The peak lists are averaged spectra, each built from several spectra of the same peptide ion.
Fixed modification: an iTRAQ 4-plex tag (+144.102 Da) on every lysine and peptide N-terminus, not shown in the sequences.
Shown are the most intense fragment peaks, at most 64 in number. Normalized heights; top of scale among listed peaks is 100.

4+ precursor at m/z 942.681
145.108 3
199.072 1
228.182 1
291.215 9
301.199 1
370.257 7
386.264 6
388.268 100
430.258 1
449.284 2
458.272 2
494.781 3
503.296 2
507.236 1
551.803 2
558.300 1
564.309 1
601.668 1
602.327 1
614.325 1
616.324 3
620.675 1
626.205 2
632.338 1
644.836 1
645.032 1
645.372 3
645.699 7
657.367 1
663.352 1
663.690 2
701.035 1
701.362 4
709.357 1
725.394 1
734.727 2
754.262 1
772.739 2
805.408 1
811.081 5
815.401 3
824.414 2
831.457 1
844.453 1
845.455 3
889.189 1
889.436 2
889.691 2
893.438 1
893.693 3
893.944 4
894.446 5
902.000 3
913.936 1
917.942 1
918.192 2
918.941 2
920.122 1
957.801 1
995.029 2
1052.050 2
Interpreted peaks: 291.22 is y(1) +K, 388.27 is y(2) +P, 503.30 is y(3) +D, 632.34 is y(4) +E, 458.27 is b(3) +LAE, 430.26 is b(5)++ +KE, 494.78 is b(6)++ +E, 551.80 is b(7)++ +N, 616.32 is b(8)++ +E, 644.84 is b(9)++ +G, 709.36 is b(10)++ +E, 845.46 is b(11)++ +K, 902.00 is b(12)++ +L, 601.67 is b(12)+++, 620.68 is b(13)+++ +G, 995.03 is b(14)++ +E, 663.69 is b(14)+++, 1052.05 is b(15)++ +N, 734.73 is b(16)+++ +V, 772.74 is b(17)+++ +N, 811.08 is b(18)+++ +D, 370.26 is y(2)-H2O, 614.33 is y(4)-H2O, 701.36 is y(5)-H3PO4, 815.40 is y(6)-H3PO4, 918.19 is p-H3PO4++++, 602.33 is internal-AEKE, 145.11 is tag ion
Likeliest peptide: LAEKEENEGEKLGENVNDGAS[Phospho]ENS[Phospho]EDPK [0.99]
PTMs: phosphorylation on S21 and phosphorylation on S24 | Molecular formula: C138[13C]12H245N39[15N]4O65P2 | Matched intensity: 72%

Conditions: Taxonomy: Plasmodium falciparum. Precursor fragmentation: HCD.